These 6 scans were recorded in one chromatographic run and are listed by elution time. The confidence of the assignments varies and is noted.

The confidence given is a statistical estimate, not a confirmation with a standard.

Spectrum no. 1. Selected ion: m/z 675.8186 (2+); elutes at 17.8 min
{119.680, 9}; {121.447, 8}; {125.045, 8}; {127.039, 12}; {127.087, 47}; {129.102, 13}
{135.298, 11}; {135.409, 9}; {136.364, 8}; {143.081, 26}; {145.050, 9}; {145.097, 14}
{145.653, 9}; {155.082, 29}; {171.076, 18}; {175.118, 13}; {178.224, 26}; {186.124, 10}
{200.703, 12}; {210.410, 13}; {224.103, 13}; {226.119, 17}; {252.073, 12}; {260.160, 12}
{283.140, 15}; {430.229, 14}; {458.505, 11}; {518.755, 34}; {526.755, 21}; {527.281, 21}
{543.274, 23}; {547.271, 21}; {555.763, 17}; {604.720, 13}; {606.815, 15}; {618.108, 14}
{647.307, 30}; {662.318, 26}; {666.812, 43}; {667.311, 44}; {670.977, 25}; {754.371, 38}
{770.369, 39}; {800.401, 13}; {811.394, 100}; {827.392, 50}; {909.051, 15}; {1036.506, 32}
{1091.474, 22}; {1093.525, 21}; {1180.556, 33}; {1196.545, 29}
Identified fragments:
260.160 y2 +P[+15.9949]K
430.229 y4 +P[+15.9949]G
527.281 y5 +P
754.371 y8 +P[+15.9949]GG
811.394 y9 +G
1036.506 y11 +PQ
518.755 y11²⁺
1093.525 y12 +G
547.271 y12²⁺
1180.556 y13 +S
647.307 y14²⁺ +P[+15.9949]
171.076 b2 +GP[+15.9949]
1091.474 b13
129.102 y1-H2O
143.081 a2
666.812 prec-H2O²⁺
127.087 int GP-CO
155.082 int GP
226.119 int PQ
283.140 int GPQ
667.311 prec-H2O²⁺ 13C
Ranking: {"GP[+15.9949]SGPQGP[+15.9949]GGPP[+15.9949]GP[+15.9949]K": "70%"}
Precursor neutral mass: 1349.623 Da

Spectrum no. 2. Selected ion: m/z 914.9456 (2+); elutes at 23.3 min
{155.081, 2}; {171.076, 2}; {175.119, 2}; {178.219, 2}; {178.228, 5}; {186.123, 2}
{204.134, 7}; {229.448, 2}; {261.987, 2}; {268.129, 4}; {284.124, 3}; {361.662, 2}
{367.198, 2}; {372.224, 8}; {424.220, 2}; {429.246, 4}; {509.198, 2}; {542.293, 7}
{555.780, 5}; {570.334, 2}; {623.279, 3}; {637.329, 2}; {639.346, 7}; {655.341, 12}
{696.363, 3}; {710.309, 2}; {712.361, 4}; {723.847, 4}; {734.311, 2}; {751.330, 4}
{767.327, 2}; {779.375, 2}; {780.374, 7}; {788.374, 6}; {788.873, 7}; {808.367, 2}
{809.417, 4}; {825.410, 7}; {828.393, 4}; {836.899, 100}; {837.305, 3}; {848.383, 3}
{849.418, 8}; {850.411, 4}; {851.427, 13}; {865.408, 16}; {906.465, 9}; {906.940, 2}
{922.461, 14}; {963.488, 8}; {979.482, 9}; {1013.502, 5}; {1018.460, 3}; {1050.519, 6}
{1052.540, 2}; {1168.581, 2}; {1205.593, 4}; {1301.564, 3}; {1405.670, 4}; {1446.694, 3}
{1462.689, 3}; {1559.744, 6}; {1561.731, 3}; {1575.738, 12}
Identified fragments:
204.134 y2 +GK
372.224 y4 +PA
429.246 y5 +G
542.293 y6 +P[+15.9949]
655.341 y7 +P[+15.9949]
712.361 y8 +G
825.410 y9 +P[+15.9949]
922.461 y10 +P
979.482 y11 +G
1050.519 y12 +A
1405.670 y16
1462.689 y17 +G
1575.738 y18 +P[+15.9949]
788.374 y18²⁺
836.899 y19²⁺ +P
865.408 y20²⁺ +G
367.198 b4
424.220 b5 +G
779.375 b9
850.411 b10 +A
186.123 y2-H2O
828.393 y19-NH3²⁺
155.081 int GP
171.076 int P[+15.9949]G
268.129 int GPP[+15.9949]
284.124 int P[+15.9949]GP[+15.9949]
788.873 y18²⁺ 13C
Ranking: {"VGPP[+15.9949]GPSGNAGPP[+15.9949]GP[+15.9949]P[+15.9949]GPAGK": "60%", "VGPP[+15.9949]GPSGNAGP[+15.9949]P[+15.9949]GPP[+15.9949]GPAGK": "5%"}
Precursor neutral mass: 1827.877 Da

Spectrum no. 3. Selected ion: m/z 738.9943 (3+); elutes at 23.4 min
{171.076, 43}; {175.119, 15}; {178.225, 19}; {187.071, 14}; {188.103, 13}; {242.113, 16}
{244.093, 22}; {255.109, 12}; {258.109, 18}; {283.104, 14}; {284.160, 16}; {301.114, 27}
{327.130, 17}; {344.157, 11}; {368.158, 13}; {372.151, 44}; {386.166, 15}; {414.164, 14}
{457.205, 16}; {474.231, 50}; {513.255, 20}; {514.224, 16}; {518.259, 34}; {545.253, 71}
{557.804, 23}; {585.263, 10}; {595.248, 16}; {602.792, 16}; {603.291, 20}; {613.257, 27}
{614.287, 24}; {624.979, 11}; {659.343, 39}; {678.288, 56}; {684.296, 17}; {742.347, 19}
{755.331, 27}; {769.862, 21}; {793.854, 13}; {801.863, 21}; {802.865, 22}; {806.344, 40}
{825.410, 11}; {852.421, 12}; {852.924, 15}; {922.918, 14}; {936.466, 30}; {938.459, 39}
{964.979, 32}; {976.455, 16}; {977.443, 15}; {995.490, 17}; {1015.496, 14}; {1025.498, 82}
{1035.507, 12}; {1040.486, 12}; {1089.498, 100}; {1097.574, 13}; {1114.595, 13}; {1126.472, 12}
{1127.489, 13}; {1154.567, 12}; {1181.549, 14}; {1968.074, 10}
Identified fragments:
175.119 y1 +R
474.231 y4 +P[+15.9949]GE
678.288 y6 +GM[+15.9949]
806.344 y7 +Q
976.455 y9 +GL
1089.498 y10 +P[+15.9949]
545.253 y10²⁺
801.863 y16²⁺
244.093 b3 +GDA
301.114 b4 +G
372.151 b5 +A
613.257 b8 +P[+15.9949]GA
1126.472 b14
344.157 y3-NH3
457.205 y4-NH3
614.287 y6-CH4SO
742.347 y7-CH4SO
1025.498 y10-CH4SO
513.255 y10-CH4SO²⁺
769.862 y16-CH4SO²⁺
977.443 y21-H2O²⁺
283.104 b4-H2O
595.248 b8-H2O
585.263 a8
242.113 int GAP[+15.9949]
258.109 int P[+15.9949]GS
284.160 int P[+15.9949]GL
386.166 int P[+15.9949]GSQ
514.224 int P[+15.9949]GSQGA
Ranking: {"GDAGAP[+15.9949]GAP[+15.9949]GSQGAP[+15.9949]GLQGM[+15.9949]P[+15.9949]GER": "40%"}
Precursor neutral mass: 2213.961 Da

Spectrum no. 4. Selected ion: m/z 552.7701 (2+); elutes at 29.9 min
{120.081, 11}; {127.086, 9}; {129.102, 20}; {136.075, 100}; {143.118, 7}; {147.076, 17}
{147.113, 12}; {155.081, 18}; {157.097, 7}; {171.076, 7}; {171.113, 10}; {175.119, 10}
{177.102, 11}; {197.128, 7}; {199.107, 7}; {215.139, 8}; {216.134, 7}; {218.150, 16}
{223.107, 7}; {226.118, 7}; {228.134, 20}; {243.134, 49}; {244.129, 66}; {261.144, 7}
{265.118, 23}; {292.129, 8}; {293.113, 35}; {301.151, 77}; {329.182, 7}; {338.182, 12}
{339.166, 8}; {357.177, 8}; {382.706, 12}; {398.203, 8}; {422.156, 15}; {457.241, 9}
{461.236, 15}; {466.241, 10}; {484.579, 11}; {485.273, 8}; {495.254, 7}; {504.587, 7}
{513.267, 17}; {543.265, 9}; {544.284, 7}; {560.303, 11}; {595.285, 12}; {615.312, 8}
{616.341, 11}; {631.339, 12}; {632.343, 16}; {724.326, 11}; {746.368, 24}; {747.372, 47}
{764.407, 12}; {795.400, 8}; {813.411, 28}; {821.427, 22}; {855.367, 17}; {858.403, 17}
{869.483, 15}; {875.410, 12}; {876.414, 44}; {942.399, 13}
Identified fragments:
147.076 y1 +Q
244.129 y2 +P
301.151 y3 +G
457.241 y5 +GV
615.312 y7 +GT
813.411 y9 +PT
292.129 b3 +AGY
226.118 y2-H2O
795.400 y9-H2O
357.177 int PTGT
513.267 int PTGTGV
136.075 Imm-Y
Ranking: {"AGYPTGTGVGPQ": "99%"}
Modified residues: none
Elemental formula: C48H73N13O17
Calculated monoisotopic mass: 1103.5247 Da
Precursor neutral mass: 1103.526 Da

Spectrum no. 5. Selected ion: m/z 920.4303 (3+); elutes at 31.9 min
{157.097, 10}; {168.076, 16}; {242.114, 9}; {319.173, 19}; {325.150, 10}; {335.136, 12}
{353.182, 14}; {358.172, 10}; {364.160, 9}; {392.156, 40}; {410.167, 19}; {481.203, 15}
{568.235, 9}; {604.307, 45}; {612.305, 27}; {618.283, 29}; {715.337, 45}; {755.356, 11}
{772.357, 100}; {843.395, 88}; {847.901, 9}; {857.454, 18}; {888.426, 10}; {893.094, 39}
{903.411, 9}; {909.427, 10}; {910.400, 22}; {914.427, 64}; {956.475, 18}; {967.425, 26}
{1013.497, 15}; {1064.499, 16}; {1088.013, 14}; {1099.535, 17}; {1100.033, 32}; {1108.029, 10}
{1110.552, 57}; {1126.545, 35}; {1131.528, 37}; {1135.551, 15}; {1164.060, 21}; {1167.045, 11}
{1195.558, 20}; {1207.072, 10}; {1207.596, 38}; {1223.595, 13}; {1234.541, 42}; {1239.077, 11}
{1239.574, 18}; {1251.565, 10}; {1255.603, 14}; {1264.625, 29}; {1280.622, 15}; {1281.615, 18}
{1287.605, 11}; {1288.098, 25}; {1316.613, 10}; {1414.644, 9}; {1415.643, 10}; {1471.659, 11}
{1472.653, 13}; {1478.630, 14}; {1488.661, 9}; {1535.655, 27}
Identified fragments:
319.173 y3 +SGR
618.283 y6 +P[+15.9949]GE
715.337 y7 +P
358.172 y7²⁺
772.357 y8 +G
843.395 y9 +A
956.475 y10 +L
1013.497 y11 +G
1126.545 y12 +P[+15.9949]
1223.595 y13 +P
612.305 y13²⁺
1280.622 y14 +G
888.426 y19²⁺
1088.013 y23²⁺
1131.528 y24²⁺ +S
1167.045 y25²⁺ +A
1195.558 y26²⁺ +G
1239.077 y27²⁺ +S
1287.605 y28²⁺ +P
1251.565 b14
168.076 b2-H2O
410.167 b5-NH3
481.203 b6-NH3
568.235 b7-NH3
909.427 b10-H2O
910.400 b10-NH3
967.425 b11-NH3
1234.541 b14-NH3
914.427 prec-H2O³⁺
242.114 int GPS
325.150 int GPP[+15.9949]G
1239.574 y27²⁺ 13C
1281.615 y14 13C
1288.098 y28²⁺ 13C
Ranking: {"QGPSGASGERGPP[+15.9949]GPMGPP[+15.9949]GLAGPP[+15.9949]GESGR": "35%", "QGPSGASGERGPP[+15.9949]GP[+15.9949]MGPPGLAGPP[+15.9949]GESGR": "15%", "QGPSGASGERGPP[+15.9949]GPM[+15.9949]GPPGLAGPP[+15.9949]GESGR": "15%"}
Precursor neutral mass: 2758.269 Da

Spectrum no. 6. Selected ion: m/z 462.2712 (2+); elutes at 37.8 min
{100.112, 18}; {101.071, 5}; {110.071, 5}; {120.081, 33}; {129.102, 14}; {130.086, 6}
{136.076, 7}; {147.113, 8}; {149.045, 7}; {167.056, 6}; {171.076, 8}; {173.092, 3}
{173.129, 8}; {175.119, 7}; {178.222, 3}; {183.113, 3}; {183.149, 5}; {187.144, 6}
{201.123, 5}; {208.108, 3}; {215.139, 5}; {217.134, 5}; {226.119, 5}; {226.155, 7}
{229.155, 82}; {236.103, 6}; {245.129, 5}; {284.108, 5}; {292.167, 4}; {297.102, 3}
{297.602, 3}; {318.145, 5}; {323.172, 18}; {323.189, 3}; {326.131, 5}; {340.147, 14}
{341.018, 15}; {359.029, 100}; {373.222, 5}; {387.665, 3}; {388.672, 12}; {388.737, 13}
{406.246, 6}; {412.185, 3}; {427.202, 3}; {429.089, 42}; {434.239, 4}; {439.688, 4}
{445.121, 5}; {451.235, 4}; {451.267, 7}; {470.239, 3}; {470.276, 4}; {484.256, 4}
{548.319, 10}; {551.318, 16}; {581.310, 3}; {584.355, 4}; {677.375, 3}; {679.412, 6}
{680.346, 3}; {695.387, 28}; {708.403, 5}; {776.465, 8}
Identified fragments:
229.155 y2 +PI
551.318 y5 +PPQ
679.412 y6 +K
776.465 y7 +P
388.737 y7²⁺
245.129 b2 +FP
373.222 b3 +K
470.276 b4 +P
695.387 b6 +PQ
677.375 b6-H2O
217.134 a2
323.172 int PPQ
451.267 int KPPQ
548.319 int PKPPQ
101.071 Imm-Q
120.081 Imm-F
Ranking: {"FPKPPQPI": "95%"}
Modified residues: none
Elemental formula: C46H70N10O10
Calculated monoisotopic mass: 922.5276 Da
Precursor neutral mass: 922.528 Da

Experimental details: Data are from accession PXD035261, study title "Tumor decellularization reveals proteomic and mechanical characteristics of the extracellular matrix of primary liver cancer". Source species: Homo sapiens. Decellularized ECM scaffolds homogenized, reduced (DTT), alkylated (CAA), deglycosylated (PNGase F), trypsin digested in SDC, C18 stage-tip desalted; nanoLC-MS/MS on ReproSil C18, 90 min gradient, Orbitrap Fusion Lumos, positive mode, DDA with HCD. Enzyme: trypsin. These are HCD spectra acquired on Orbitrap Fusion Lumos.